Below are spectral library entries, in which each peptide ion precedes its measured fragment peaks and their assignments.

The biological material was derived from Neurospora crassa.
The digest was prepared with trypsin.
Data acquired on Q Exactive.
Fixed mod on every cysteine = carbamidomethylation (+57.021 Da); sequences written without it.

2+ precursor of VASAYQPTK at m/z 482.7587
101.071 12 [imm Q]
102.055 15
105.067 5
110.072 55
112.087 6
113.071 3
129.103 99 [y1-H2O]
130.087 19 [y1-NH3]
131.082 15 [int. AS-CO]
136.076 49 [imm Y]
143.118 55 [a2]
147.113 40 [y1]
155.082 5
157.097 5
159.077 14 [int. AS]
159.113 4
169.097 9
171.113 42 [b2]
175.119 29
181.061 4
181.097 5 [int. PT-H2O]
187.108 4
187.145 6
195.087 4
199.108 13 [int. PT]
216.098 5
218.151 4
226.121 4 [int. QP]
226.146 5
240.134 13 [b3-H2O]
245.076 4
246.129 9
248.161 16 [y2]
251.102 17
253.093 5
258.145 4 [b3]
292.130 19 [int. YQ]
319.688 17
322.140 5 [int. SAY]
345.171 5
345.214 100 [y3]
352.200 4
380.217 19
430.282 6
432.736 6
455.261 9 [y4-H2O]
456.246 12 [y4-NH3]
488.251 11
501.313 13
514.773 4
538.222 3
595.798 23
619.287 4
627.808 4
629.306 5
636.332 13 [y5]
638.370 16
645.328 4
688.848 3
767.408 9
777.387 4
794.407 24 [y7]
810.335 5
865.437 12 [y8]
Confidence: 99%

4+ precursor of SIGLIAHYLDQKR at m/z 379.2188
110.072 46 [imm H]
112.087 2 [imm R-NH3]
120.081 14
128.107 17
129.102 7
136.076 7 [imm Y]
136.086 2
138.066 1
143.118 54 [int. IG-CO]
146.118 5
157.134 2
158.092 1 [y1-NH3]
166.061 2
171.113 6 [int. IG]
172.112 3
173.129 100 [a2]
175.119 21 [y1]
181.108 9 [int. AH-CO]
192.077 8
199.181 5
201.123 5 [b2]
207.134 11
207.626 16 [y3-NH3^2]
209.089 2
209.104 24 [int. AH]
273.135 10 [int. HY-CO]
301.130 9 [int. HY]
303.216 2 [y2]
322.188 11 [int. IAH]
328.355 1
329.201 2
346.955 1
361.199 3
372.167 9 [int. AHY]
411.729 2 [y6^2]
414.245 2 [y3-NH3]
431.274 18 [y3]
437.317 1
457.257 3
471.246 2 [y7-H2O^2]
480.257 22 [y7^2]
485.250 5 [int. IAHY]
490.249 1
498.258 5
515.776 13 [y8^2]
537.568 2
546.302 10 [y4]
567.313 2
572.320 6 [y9^2]
642.360 2 [y5-NH3]
659.385 24 [y5]
713.346 2
732.621 2
805.419 2 [y6-NH3]
822.305 2
822.448 42 [y6]
959.491 6 [y7]
1030.538 2 [y8]
1305.824 2
Confidence: 99%

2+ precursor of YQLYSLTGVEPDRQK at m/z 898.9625
101.071 10 [imm Q]
105.878 3
110.072 15
120.082 3
129.066 3
129.103 14 [y1-H2O]
136.076 78 [imm Y]
141.754 2
143.118 3
147.113 4 [y1]
171.113 3
173.129 6
175.119 3
177.856 2
181.097 36
197.129 3
199.108 3 [int. EP-CO]
202.304 3
215.105 3
224.139 3
227.102 4 [int. EP]
230.115 4
234.202 3
242.150 3 [int. QL]
249.160 3
275.103 14 [b2-NH3]
292.130 100 [b2]
299.137 3
303.178 5
331.278 3
346.178 6 [int. LYS-H2O]
360.190 6
364.188 3 [int. LYS]
387.202 3 [b3-H2O]
388.190 3 [b3-NH3]
405.213 27 [b3]
431.273 15 [y3]
474.233 3
475.228 3
499.825 3
515.263 5 [y9^2]
523.254 3
549.284 3
626.326 4 [y5-NH3]
643.353 32 [y5]
664.344 3
772.392 13 [y6]
928.479 17 [y8]
1029.537 27 [y9]
1030.524 11
1097.518 3
1142.598 15 [y10]
1229.653 30 [y11]
1230.641 9
1392.692 18 [y12]
1393.658 12
1505.766 3 [y13]
1506.761 4 [y13 isotope]
Confidence: 99%

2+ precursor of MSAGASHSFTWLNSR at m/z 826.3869
101.071 15
104.053 20 [imm M]
110.072 65 [imm H]
120.081 11 [imm F]
129.103 15
136.076 25
145.097 8
146.063 9
158.092 9 [y1-NH3]
159.077 7 [int. SA]
159.092 7 [imm W]
171.113 6
173.092 7
175.119 26 [y1]
179.093 6
187.108 9
191.085 11 [a2]
197.104 10 [int. SH-CO]
200.103 7 [int. AGA]
201.070 11 [b2-H2O]
212.104 8
216.098 17 [int. SAG]
219.080 13 [b2]
225.099 32 [int. SH]
235.145 7
249.160 11
259.140 6
262.152 7 [y2]
263.140 7
269.126 8
272.107 11 [b3-H2O]
277.154 6
286.140 36
287.139 15
297.193 7
312.178 6
340.145 6
347.138 8 [b4]
357.213 16
359.167 7 [y3-NH3]
376.194 19 [y3]
489.279 21 [y4]
565.283 14 [y9-H2O^2]
574.288 14 [y9^2]
614.268 9
624.256 6 [b7-H2O]
642.270 6 [b7]
675.359 26 [y5]
681.833 7 [y12^2]
717.348 9 [y13^2]
729.296 6 [b8]
759.390 19
760.860 6 [y14^2]
776.407 33 [y6]
874.420 16
923.476 43 [y7]
989.445 25
992.494 10 [y8-H2O]
1006.405 8
1010.508 100 [y8]
1102.535 10
1147.565 32 [y9]
1234.599 23 [y10]
1362.660 10 [y12]
Confidence: 99%

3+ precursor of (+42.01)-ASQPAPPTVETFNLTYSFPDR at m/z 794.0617
101.072 42 [imm Q]
102.056 17 [imm E]
105.066 20
110.072 69
114.055 48 [b1]
115.087 20
120.081 97 [imm F]
129.103 100
130.087 24
136.076 79 [imm Y]
141.102 27
143.082 19
143.118 19
147.113 36
157.134 17
159.092 62
169.097 31
171.113 27
172.072 21
173.129 18
175.119 77 [y1]
183.077 22 [b2-H2O]
183.150 35
184.074 48
187.072 18
197.129 17
198.087 33
200.103 35
200.141 18
201.088 19 [b2]
201.124 37
211.145 20
216.098 68
226.155 16
229.118 22
242.151 23
244.166 56
249.159 21
285.159 23
296.162 21 [int. PPT]
301.132 24
301.185 17
311.136 31 [b3-H2O]
315.204 38
329.146 17 [b3]
387.199 35 [y3]
395.233 17 [int. PPTV]
430.174 23
455.214 18
471.294 26
524.270 21 [int. PPTVE]
534.269 22 [y4]
558.230 46
621.302 33 [y5]
657.377 26
768.368 17
784.367 33 [y6]
823.445 17
885.409 43 [y7]
927.484 16
942.465 24 [y16^2]
1012.432 32
1027.555 23
1231.633 27
Confidence: 90%